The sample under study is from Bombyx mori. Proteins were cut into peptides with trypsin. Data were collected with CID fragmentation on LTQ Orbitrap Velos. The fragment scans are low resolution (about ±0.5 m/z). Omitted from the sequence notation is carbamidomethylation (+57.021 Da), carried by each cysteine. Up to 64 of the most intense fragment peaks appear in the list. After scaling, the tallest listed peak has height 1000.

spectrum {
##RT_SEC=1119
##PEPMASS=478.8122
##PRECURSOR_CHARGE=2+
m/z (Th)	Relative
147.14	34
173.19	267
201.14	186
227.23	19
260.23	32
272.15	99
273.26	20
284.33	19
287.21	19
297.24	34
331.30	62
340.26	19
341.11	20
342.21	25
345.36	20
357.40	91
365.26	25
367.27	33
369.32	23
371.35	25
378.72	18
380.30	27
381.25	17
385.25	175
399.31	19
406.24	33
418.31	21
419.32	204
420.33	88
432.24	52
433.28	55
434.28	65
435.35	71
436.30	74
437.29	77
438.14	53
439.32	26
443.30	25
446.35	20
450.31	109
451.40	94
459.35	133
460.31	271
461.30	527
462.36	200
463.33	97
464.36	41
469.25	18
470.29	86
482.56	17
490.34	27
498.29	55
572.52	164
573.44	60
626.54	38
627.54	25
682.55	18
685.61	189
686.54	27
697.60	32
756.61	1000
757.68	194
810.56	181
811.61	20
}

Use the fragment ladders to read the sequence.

Neutral mass 955.610 Da (precursor m/z 478.8122, 2+).

y series, C-terminal end first, starting from the mass of water plus a proton (19.018):
y1 147.14: +128.12 = K/Q
y2 260.23: +113.09 = L/I
y3 331.30: +71.07 = A
y4 459.35: +128.05 = K/Q
y5 572.52: +113.17 = L/I
y6 685.61: +113.09 = L/I
y7 756.61: +71.00 = A
What remains between the final y ion and the whole peptide (MH+)? 200.01 = possibly A + E, or L/I + S, or T + V

b series, read from the N-terminus, starting from a proton (1.007):
b2 201.14: +200.13 = possibly A + E, or L/I + S, or T + V
b3 272.15: +71.01 = A
b4 385.25: +113.10 = L/I
b5 498.29: +113.04 = L/I
b6 626.54: +128.25 = K/Q
b7 697.60: +71.06 = A
b8 810.56: +112.96 = L/I
The gap from the last b ion to the whole peptide (MH+, less water) is 128.05, which corresponds to K/Q

Partial sequence: [200.13]ALL(K/Q)AL(K/Q). Each L may be isoleucine.

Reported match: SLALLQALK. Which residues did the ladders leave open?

200.13 = SL (calculated 200.116)
Calculated mass 955.607 Da; observed 955.610 Da.

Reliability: secure
Matched peaks:
y(1): 147.14
y(2): 260.23
y(3): 331.30
y(4): 459.35
y(5): 572.52
y(6): 685.61
y(7): 756.61
y(8)++: 435.35
b(2): 201.14
b(3): 272.15
b(4): 385.25
b(5): 498.29
b(6): 626.54
b(7): 697.60
b(8): 810.56
b(4)-H2O: 367.27
a(2): 173.19
y(5) M+1: 573.44
y(6) M+1: 686.54
y(7) M+1: 757.68
b(8) M+1: 811.61